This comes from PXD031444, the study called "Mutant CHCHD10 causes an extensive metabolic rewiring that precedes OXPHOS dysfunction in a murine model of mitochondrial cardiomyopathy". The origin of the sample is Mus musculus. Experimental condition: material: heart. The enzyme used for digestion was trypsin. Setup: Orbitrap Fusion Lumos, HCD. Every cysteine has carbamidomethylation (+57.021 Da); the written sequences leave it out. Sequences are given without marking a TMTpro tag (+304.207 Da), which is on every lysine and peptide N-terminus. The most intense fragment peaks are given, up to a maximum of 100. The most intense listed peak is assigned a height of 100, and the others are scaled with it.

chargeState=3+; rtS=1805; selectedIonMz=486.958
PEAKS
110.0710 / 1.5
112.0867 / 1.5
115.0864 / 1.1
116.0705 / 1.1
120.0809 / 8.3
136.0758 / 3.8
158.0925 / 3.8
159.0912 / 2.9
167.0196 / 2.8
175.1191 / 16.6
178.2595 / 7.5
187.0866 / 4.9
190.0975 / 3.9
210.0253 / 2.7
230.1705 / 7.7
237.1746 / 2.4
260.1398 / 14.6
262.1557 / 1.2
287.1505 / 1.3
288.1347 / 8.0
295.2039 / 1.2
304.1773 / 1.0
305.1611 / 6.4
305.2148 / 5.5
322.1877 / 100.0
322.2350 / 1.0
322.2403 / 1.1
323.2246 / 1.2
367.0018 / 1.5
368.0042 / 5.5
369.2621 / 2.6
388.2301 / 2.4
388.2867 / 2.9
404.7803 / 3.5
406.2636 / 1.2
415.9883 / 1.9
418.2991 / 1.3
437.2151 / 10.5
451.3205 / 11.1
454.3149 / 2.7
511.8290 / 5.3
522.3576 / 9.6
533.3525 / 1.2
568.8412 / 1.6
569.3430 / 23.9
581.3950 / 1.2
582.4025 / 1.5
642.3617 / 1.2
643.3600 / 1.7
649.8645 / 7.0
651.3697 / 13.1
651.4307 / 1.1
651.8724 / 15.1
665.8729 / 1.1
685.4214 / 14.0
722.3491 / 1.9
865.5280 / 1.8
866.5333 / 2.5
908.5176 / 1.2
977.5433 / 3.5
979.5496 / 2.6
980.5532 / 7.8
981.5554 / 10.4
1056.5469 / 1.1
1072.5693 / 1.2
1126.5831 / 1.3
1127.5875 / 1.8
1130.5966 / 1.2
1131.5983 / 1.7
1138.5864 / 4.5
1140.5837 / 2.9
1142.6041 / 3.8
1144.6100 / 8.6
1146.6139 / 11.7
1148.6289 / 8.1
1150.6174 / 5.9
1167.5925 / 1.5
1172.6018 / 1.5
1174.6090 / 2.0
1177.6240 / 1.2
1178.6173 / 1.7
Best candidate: KAVDDFR
Conf.: confident
PTMs: only the fixed ones
Elemental formula: C53[13C]14H109N13[15N]4O18
Calculated monoisotopic mass: 1457.8488 Da
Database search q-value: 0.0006
Organism: Mus musculus
Neutral mass: 1457.852 Da
Marked peaks:
- 112.0867: imm. R-17
- 120.0809: imm. F
- 158.0925: y1-17
- 175.1191: y1
- 304.1773: y2-18
- 305.1611: y2-17
- 305.2148: whole tag
- 322.1877: y2
- 369.2621: b1(2+)
- 404.7803: b2(2+)
- 437.2151: y3
- 454.3149: b3(2+)
- 511.8290: b4(2+)
- 569.3430: b5(2+)
- 722.3491: y6